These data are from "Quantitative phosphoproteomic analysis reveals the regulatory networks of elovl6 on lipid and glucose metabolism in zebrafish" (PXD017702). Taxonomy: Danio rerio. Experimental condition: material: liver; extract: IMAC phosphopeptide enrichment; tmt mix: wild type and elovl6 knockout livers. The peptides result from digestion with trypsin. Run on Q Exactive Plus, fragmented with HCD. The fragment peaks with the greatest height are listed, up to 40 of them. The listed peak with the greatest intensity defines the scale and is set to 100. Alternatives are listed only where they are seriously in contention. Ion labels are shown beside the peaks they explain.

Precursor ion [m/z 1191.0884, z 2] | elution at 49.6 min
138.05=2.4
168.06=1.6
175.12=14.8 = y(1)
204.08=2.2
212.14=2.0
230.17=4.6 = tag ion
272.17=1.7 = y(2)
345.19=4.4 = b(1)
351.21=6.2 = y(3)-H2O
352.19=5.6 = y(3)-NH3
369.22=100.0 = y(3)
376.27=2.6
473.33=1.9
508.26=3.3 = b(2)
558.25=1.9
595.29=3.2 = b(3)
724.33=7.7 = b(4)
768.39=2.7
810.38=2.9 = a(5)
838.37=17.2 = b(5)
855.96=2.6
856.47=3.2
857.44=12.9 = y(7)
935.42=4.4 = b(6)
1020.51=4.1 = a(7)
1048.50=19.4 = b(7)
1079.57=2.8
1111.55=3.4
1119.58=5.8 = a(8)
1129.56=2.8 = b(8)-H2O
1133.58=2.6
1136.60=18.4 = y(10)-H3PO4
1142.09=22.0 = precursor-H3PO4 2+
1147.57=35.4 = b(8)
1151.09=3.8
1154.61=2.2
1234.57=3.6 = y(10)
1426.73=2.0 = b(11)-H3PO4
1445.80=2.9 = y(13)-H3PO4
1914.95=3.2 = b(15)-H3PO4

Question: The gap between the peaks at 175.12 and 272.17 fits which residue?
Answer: The step is 97.05; proline (P) has residue mass 97.05 and matches it.

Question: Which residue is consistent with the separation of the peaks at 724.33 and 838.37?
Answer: The residue matching the gap of 114.04 is asparagine (N), residue mass 114.04.

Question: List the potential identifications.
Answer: (tmt)-DYSENPLVPLS(ph)PIYDPPR
How sure: very strong, 99%